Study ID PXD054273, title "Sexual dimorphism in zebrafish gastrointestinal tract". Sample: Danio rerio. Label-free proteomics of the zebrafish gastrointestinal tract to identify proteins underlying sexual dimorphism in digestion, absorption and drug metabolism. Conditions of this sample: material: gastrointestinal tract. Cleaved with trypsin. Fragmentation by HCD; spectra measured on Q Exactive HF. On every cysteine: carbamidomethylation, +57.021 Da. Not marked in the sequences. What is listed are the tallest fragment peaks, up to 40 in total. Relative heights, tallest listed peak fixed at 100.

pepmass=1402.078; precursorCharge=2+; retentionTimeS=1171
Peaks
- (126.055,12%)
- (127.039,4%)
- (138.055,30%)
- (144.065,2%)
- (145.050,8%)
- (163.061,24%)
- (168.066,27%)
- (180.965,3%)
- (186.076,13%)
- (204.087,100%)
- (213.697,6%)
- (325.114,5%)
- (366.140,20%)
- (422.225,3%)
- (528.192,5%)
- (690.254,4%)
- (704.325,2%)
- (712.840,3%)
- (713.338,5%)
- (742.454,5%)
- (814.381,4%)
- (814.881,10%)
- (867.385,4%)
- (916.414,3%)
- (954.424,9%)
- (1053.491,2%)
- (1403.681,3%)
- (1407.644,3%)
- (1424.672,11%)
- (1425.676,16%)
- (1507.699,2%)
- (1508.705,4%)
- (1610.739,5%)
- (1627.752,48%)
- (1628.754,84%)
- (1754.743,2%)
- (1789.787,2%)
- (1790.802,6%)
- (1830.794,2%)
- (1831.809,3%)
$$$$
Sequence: SLGN(HexNAc2Hex6)VSGCDISSTK (90%)
PTMs: an N-glycan of composition HexNAc2Hex6 on N4
Elemental formula: C108H183N19O64S
Matched intensity: 78%
Source protein: Uncharacterized protein ces2b (ces2b, A0A8M9PZ17)
Measured neutral mass: 2802.141 Da
Peak annotations:
| m/z | ion |
|---|---|
| 138.055 | oxonium HexNAc fragment |
| 144.065 | oxonium HexNAc fragment |
| 168.066 | oxonium HexNAc-2H2O |
| 186.076 | oxonium HexNAc-H2O |
| 204.087 | oxonium HexNAc |
| 366.140 | oxonium HexHexNAc |
| 422.225 | y4 |
| 528.192 | oxonium Hex2HexNAc |
| 712.840 | Y0 2+ |
| 713.338 | Y0 2+ isotope |
| 814.381 | Y1 2+ |
| 867.385 | y8 |
| 954.424 | y9 |
| 1053.491 | y10 |
| 1424.672 | Y0 |
| 1425.676 | Y0 isotope |
| 1627.752 | Y1 |
| 1628.754 | Y1 isotope |
| 1830.794 | Y2 |
| 1831.809 | Y2 isotope |